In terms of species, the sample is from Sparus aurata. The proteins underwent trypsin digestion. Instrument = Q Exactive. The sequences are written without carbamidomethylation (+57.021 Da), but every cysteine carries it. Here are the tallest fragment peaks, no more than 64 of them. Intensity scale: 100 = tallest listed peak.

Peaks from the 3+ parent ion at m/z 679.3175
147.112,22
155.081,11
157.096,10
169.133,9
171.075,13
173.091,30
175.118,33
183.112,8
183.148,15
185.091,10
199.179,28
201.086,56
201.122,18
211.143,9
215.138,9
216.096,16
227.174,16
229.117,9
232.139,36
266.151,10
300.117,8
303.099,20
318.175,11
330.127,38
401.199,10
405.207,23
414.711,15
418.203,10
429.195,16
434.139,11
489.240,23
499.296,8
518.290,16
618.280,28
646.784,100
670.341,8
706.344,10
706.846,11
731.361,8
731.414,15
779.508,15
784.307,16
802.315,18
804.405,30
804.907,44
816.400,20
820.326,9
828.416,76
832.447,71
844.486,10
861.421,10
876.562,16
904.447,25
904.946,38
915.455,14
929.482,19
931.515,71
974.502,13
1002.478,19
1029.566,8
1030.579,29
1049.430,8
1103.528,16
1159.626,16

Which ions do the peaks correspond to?
y_8 828.42, y_2 232.14, y_1 175.12, y_6 618.28, y_5 489.24, y_17-18(2+) 816.40, y_10 1002.48, b_9-18 802.32, y_11 1103.53, y_8(2+) 414.71, y_9 915.46, b_2 185.09, y_4 418.20, a_2 157.10, b_9 820.33, b_3 300.12, y_7 731.36

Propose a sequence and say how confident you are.
SPDSASSSTITSSPLEAADGR
Assignment confidence: confident, 99%

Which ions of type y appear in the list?
y1, y2, y4, y5, y6, y7, y8, y9, y10 and y11.